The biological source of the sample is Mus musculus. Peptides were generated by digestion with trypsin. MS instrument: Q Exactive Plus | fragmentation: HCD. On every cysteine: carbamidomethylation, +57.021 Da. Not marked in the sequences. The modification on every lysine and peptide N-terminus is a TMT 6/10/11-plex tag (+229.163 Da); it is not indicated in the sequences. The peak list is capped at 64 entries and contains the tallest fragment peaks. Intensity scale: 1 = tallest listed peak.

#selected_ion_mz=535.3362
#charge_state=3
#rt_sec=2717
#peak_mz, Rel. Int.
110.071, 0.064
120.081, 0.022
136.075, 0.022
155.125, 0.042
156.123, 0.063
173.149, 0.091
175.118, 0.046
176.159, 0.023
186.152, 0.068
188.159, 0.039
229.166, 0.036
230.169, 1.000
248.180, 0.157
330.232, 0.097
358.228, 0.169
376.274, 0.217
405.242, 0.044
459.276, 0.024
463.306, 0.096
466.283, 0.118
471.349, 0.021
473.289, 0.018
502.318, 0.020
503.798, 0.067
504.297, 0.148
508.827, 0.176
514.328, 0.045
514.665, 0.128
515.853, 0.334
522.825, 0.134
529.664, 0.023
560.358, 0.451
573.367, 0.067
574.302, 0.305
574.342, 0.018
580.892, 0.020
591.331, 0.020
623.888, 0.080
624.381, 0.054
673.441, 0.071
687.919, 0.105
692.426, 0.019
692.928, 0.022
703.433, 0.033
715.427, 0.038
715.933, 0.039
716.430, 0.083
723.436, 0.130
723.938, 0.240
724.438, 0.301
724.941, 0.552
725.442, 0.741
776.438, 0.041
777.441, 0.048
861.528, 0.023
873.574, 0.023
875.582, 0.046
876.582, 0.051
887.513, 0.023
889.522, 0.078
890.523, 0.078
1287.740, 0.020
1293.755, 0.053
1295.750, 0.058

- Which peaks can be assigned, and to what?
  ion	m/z
y1	376.274
y2	463.306
y3	560.358
y4	673.441
y5++	515.853
y6++	573.367
y7++	623.888
b1	358.228
b2	459.276
b3	574.302
b4++	466.283
b5++	522.825
a1	330.232
parent-NH3+++	529.664
int TDK	574.342
intact tag	230.169

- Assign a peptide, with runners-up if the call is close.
    QTDKLPSK, very high

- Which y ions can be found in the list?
  y1, y2, y3, y4, y5, y6 and y7.

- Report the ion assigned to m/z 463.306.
  The ion at m/z 463.306 is y2, corresponding to the last 2 residues (SK), charge 1+.

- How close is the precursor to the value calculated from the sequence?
  Theoretical m/z 535.3377; mass error -2.8 ppm.

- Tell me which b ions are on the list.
  b1, b2, b3, b4 and b5.